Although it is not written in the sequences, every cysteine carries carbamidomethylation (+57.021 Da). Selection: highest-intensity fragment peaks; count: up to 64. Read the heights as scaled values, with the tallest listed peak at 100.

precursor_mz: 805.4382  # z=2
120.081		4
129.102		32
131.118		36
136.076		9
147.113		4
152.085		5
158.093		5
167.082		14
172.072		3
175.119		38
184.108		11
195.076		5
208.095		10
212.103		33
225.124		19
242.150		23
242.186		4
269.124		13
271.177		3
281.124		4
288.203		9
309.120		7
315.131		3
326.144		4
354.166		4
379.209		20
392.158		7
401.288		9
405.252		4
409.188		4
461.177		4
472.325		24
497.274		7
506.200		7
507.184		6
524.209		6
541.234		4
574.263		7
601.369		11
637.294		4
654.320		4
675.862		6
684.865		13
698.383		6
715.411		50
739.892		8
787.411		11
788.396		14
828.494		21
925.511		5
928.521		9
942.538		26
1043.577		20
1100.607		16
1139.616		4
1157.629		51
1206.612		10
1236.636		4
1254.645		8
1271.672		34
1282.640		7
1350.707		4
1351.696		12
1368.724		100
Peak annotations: 175.119 y1 +R, 288.203 y2 +L, 401.288 y3 +L, 472.325 y4 +A, 601.369 y5 +E, 715.411 y6 +N, 828.494 y7 +I, 942.538 y8 +N, 1043.577 y9 +T, 1100.607 y10 +G, 1157.629 y11 +G, 1271.672 y12 +N, 1368.724 y13 +P, 684.865 y13^2, 242.150 b2 +IQ, 158.093 y1-NH3, 271.177 y2-NH3, 698.383 y6-NH3, 925.511 y8-NH3, 1139.616 y11-H2O, 1254.645 y12-NH3, 1350.707 y13-H2O, 1351.696 y13-NH3, 675.862 y13-H2O^2, 739.892 y14-H2O^2, 225.124 b2-NH3, 172.072 int. NG, 184.108 int. PN-CO, 212.103 int. PN, 269.124 int. PNG, 315.131 int. NEA, 326.144 int. PNGG, 541.234 int. PNGGTN
Top hit: IQPNGGTNINEALLR - almost certain
PTMs: none
Chemical formula: C68H116N22O23
Calculated monoisotopic mass: 1608.8584 Da
Mass error: +2.2 ppm
Matched intensity: 69%
Bonds covered: 13 of 14
Order not shown by the fragments: I1-Q2

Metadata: Peptides were generated by digestion with trypsin. Tandem mass spectra were obtained on Q Exactive by means of HCD fragmentation.